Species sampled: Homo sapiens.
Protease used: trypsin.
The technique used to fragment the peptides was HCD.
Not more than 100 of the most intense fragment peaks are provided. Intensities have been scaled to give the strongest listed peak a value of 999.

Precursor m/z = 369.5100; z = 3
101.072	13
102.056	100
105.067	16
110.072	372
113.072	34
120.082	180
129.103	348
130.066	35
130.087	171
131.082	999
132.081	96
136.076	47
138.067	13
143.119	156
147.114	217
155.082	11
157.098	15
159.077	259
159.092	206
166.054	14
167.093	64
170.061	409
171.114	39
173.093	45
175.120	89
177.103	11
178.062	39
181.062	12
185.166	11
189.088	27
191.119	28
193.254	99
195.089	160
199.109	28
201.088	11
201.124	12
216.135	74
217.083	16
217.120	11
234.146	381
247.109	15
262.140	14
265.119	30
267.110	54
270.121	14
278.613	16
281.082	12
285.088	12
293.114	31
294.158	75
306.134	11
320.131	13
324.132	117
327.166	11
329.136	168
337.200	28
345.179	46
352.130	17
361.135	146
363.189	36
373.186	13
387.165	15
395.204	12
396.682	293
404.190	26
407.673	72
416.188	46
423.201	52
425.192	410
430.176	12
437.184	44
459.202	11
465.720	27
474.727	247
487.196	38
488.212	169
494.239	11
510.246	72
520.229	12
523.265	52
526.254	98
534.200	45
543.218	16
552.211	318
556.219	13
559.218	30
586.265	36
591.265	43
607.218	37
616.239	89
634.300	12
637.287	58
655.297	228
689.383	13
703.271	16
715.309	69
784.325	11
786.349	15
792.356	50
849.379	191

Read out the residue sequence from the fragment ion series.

From precursor m/z 369.5100 and charge 3+, the neutral mass comes to 1105.508 Da.

From the C-terminus, the y series, with water plus one proton (19.018) as its origin:
y1 147.114: +128.096 = K
y2 234.146: +87.032 = S
y3 363.189: +129.043 = tentatively E
y4 526.254: +163.065 = Y
y5 655.297: +129.043 = E
y6 792.356: +137.059 = H
y7 849.379: +57.023 = G
Delta mass, final y ion to intact peptide (MH+): 257.14 = possibly E + K, or R + T (order not shown)

So far the sequence reads [257.14]GHEY[129.043]SK, with masses in place of the unread parts.

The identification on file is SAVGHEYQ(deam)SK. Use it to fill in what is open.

257.14 = SAV (calculated 257.138)
129.043 = Q(deam) (calculated 129.043)
Whole peptide: calculated 1105.504 Da, measured 1105.508.

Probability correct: 0.99
Fragment matches: a2 = 131.082 | y7^2 = 425.192 | y2 = 234.146 | imm. H = 110.072 | y1-H2O = 129.103 | y6^2 = 396.682 | b2 = 159.077 | y8^2 = 474.727 | y5 = 655.297 | y1 = 147.114 | y7 = 849.379 | y1-NH3 = 130.087 | internal-GH = 195.089 | internal-AV-CO = 143.119 | internal-GHE = 324.132 | imm. E = 102.056 | y4 = 526.254 | internal-VGH = 294.158 | y2-H2O = 216.135 | y9^2 = 510.246 | internal-GH-CO = 167.093 | y5-H2O = 637.287 | internal-HE = 267.110 | internal-VGHE = 423.201 | y6 = 792.356 | imm. Y = 136.076 | y3-H2O = 345.179 | y7-H2O^2 = 416.188 | y3-H2O^2 = 173.093 | internal-AV = 171.114 | internal-GHEY = 487.196 | y3 = 363.189 | internal-EY = 293.114 | internal-EY-CO = 265.119 | internal-HEYQ(deam) = 559.218 | internal-Q(deam)S-CO = 189.088 | y8-H2O^2 = 465.720 | internal-Q(deam)S = 217.083 | internal-VG = 157.098 | internal-HEY = 430.176 | y2-NH3 = 217.120